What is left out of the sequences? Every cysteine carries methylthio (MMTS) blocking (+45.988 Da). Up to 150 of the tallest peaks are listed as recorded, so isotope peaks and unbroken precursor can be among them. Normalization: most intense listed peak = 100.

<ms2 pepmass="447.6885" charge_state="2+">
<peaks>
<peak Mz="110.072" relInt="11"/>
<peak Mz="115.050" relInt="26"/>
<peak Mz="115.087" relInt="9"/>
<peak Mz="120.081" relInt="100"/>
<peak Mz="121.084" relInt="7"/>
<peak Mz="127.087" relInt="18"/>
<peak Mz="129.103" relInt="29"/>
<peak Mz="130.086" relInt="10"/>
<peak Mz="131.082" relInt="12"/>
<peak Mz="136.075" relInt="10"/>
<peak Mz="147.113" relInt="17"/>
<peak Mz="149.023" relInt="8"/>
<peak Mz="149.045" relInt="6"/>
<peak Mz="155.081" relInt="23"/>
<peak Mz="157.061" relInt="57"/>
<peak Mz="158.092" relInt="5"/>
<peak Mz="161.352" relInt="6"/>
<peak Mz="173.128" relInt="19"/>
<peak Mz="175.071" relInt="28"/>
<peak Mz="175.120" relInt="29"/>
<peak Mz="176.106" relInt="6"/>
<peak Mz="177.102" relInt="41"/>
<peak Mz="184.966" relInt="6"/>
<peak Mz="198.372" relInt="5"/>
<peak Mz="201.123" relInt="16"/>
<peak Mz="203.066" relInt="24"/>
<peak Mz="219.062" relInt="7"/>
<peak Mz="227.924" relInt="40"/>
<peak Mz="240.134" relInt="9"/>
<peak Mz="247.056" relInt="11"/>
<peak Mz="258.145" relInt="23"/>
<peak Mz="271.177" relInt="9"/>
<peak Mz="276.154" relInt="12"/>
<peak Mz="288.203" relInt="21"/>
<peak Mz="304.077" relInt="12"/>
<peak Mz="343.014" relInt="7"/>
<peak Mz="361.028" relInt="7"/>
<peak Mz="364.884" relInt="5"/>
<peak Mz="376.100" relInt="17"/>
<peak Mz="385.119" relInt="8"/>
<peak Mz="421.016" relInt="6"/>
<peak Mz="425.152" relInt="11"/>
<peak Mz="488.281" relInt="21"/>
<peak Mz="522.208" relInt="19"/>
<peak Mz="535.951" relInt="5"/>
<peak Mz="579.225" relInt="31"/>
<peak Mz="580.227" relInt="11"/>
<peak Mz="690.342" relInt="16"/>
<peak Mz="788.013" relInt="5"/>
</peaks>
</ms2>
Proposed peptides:
1. SDLGPCEK 99%
PTMs: only the fixed ones
Elemental formula: C35H59N9O14S2
Error: +0.2 ppm
Bonds covered: 6 of 7
Taxon: Homo sapiens
Observed mass: 893.362 Da
Order not fixed by the main ion series: S1-D2
Identified fragments: y1-H2O = 129.103 | y1-NH3 = 130.086 | y1 = 147.113 | a2 = 175.071 | b2 = 203.066 | y2-H2O = 258.145 | y2 = 276.154 | internal GPC = 304.077 | internal PCE = 376.100 | y3 = 425.152 | y4 = 522.208 | y5 = 579.225 | y5 iso1 = 580.227

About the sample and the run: The sample is from Homo sapiens. Recorded for this sample: strain: HEK293T; material: whole-cell lysate; extract: none (whole-cell digest); pool: Control-PEROXO and HA-PEROXO cells combined, high pH fractionated. The digesting enzyme was trypsin. The mass spectrometer used for acquisition was Q Exactive HF-X.